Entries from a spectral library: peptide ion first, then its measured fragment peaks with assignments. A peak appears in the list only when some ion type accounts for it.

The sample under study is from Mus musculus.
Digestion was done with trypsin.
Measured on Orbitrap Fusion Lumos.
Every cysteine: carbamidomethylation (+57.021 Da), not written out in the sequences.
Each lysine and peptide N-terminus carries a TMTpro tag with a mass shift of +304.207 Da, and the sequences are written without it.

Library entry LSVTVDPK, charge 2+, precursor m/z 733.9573
201.123/550 [VT internal]
305.214/2583 [whole tag]
390.303/1421 [a1]
418.297/2637 [b1]
451.319/2054 [y1]
477.334/344 [a2]
487.319/424 [b2-H2O]
505.329/2174 [b2]
548.371/10000 [y2]
576.402/723 [a3]
586.386/444 [b3-H2O]
604.397/1339 [b3]
663.397/506 [y3]
687.433/671 [b4-H2O]
705.443/1992 [b4]
786.501/352 [b5-H2O]
804.513/458 [b5]
919.538/3269 [b6]
Estimated confidence: 0.99

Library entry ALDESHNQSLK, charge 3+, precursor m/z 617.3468
110.071/10000 [imm(H)]
197.103/923 [SH-CO internal]
225.097/996 [SH internal]
252.108/1081 [HN internal]
305.214/4926 [whole tag]
348.256/880 [a1]
376.251/3153 [b1]
451.319/7854 [y1]
479.250/1126 [b6(2+)]
489.334/2039 [b2]
564.403/2891 [y2]
604.361/5809 [b3]
634.812/685 [b9-H2O(2+)]
651.435/3937 [y3]
705.408/1350 [a4]
733.403/6130 [b4]
779.493/1428 [y4]
792.440/1768 [a5]
802.425/2963 [b5-H2O]
820.435/8115 [b5]
893.534/1044 [y5]
1071.536/3122 [b7]
1199.595/718 [b8]
Estimated confidence: 0.99